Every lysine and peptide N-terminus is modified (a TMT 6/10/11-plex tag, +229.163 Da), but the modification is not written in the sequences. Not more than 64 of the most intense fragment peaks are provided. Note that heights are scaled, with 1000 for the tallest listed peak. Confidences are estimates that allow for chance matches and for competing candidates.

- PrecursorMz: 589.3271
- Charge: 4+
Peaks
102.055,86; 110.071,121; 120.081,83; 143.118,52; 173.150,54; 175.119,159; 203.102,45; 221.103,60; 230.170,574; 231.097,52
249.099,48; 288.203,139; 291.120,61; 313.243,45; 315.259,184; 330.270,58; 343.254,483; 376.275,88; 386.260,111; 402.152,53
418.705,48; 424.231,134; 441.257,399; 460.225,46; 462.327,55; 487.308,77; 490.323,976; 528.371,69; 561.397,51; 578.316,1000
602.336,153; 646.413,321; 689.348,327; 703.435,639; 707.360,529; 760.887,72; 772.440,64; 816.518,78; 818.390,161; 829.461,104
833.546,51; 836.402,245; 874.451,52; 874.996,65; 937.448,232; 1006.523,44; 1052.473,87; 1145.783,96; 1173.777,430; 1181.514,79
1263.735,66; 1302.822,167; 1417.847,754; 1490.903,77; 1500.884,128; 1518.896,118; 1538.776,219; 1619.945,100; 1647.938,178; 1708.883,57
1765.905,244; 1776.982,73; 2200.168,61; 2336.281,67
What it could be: {"IFVGGIKEDTEEHH(+15.99)LR": "about even, 45%", "LFVGGIKEDTEEHH(+15.99)LR": "about even, 45%"}
Mass alone cannot separate the I and L versions.
Peak labels (top candidate): 102.055 is imm E, 110.071 is imm H, 120.081 is imm F, 175.119 is y1, 203.102 is internal TE-28, 230.170 is whole tag, 231.097 is internal TE, 288.203 is y2, 291.120 is internal HH(+15.99), 315.259 is a1, 343.254 is b1, 418.705 is y6^2, 424.231 is y3-17, 441.257 is y3, 460.225 is y7-18^2, 462.327 is a2, 487.308 is internal KE, 490.323 is b2, 528.371 is internal GIK, 561.397 is a3, 578.316 is y4, 602.336 is internal KED, 646.413 is b4, 689.348 is y5-18, 703.435 is b5, 707.360 is y5, 760.887 is y10-18^2, 816.518 is b6, 818.390 is y6-18, 836.402 is y6, 874.451 is y13-18^2, 937.448 is y7, 1006.523 is y15^2, 1052.473 is y8, 1145.783 is a7, 1173.777 is b7, 1181.514 is y9, 1302.822 is b8, 1417.847 is b9, 1490.903 is a10, 1500.884 is b10-18, 1518.896 is b10, 1538.776 is y10, 1619.945 is a11, 1647.938 is b11, 1708.883 is y12, 1765.905 is y13, 1776.982 is b12

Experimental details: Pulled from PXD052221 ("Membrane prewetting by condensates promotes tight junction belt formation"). The sample was obtained from Canis lupus familiaris. Sample details: strain: MDCK-II. The digest was prepared with trypsin. Run on Orbitrap Fusion Lumos.